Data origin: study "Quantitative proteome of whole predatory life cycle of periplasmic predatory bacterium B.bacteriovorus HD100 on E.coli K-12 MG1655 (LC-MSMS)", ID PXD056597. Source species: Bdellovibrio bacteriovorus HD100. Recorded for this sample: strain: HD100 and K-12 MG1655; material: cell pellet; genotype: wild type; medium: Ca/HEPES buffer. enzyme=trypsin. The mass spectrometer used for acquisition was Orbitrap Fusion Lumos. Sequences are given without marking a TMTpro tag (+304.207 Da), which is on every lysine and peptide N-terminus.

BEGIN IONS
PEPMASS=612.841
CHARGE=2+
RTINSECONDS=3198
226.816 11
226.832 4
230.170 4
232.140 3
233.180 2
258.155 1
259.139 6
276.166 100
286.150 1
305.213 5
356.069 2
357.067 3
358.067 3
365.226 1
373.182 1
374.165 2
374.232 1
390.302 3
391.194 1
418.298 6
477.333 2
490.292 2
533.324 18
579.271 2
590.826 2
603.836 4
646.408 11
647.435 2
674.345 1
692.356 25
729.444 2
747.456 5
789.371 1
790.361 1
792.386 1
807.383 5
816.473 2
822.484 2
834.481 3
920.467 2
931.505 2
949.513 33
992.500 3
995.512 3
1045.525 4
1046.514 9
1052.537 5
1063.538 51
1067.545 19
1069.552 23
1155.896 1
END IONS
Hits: {"LDLTSDTR": "very strong"}
Modifications: only the fixed ones | Chemical formula: C45[13C]7H90N12[15N]2O19 | Theoretical neutral mass: 1223.6682 Da | Cleavages seen: 6 of 7 | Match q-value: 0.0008 | Protein match: Uncharacterized protein (Bd0217, Q6MR80) | Stretches of unproven order: T7-R8
Annotation: 276.166 = y2; 949.513 = b6; 692.356 = y6; 533.324 = b2; 646.408 = b3; 418.298 = b1; 259.139 = y2-NH3; 807.383 = y7; 747.456 = b4; 305.213 = intact tag; 603.836 = prec-H2O++; 834.481 = b5; 390.302 = a1; 931.505 = b6-H2O; 579.271 = y5; 374.165 = y3-NH3; 729.444 = b4-H2O; 816.473 = b5-H2O; 790.361 = y7-NH3; 391.194 = y3; 789.371 = y7-H2O; 258.155 = y2-H2O; 373.182 = y3-H2O; 674.345 = y6-H2O